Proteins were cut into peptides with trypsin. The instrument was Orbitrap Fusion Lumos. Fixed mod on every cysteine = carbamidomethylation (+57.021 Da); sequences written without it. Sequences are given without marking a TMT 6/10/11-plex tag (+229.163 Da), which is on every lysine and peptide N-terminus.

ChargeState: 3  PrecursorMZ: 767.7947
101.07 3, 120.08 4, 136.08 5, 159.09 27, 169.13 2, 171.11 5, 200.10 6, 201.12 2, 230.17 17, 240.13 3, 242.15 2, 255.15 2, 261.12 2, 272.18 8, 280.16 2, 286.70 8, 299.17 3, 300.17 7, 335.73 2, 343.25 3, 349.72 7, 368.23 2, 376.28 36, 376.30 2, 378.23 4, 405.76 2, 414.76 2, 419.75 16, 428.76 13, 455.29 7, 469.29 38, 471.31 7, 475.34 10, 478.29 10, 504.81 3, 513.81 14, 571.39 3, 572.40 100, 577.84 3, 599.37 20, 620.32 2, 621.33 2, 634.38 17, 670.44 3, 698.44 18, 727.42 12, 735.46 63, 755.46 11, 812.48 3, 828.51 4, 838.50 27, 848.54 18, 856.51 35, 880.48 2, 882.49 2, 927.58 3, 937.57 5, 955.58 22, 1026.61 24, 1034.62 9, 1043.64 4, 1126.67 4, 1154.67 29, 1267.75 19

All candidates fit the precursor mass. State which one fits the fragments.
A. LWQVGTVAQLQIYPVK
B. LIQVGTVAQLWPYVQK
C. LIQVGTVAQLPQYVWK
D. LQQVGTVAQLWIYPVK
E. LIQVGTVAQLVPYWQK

Pick D, LQQVGTVAQLWIYPVK.

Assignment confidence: 99%
Fragment ions: y3 (572.40) | y4 (735.46) | y1 (376.28) | b6 (856.51) | b9 (1154.67) | b6-H2O (838.50) | immonium W (159.09) | b8 (1026.61) | b7 (955.58) | b3 (599.37) | b10 (1267.75) | y5 (848.54) | b4 (698.44) | intact tag (230.17) | b5 (755.46) | y2 (475.34) | y6 (1034.62) | int(LW-CO) (272.18) | y3(2+) (286.70) | int(LW) (300.17) | b2 (471.31) | int(AQ) (200.10) | immonium Y (136.08) | b7-H2O (937.57) | int(VA) (171.11) | a9 (1126.67) | a6 (828.51) | a7 (927.58) | b1 (343.25) | int(VAQ) (299.17) | immonium Q (101.07) | a4 (670.44) | int(YP) (261.12) | int(QL) (242.15) | y4(2+) (368.23) | int(TV) (201.12)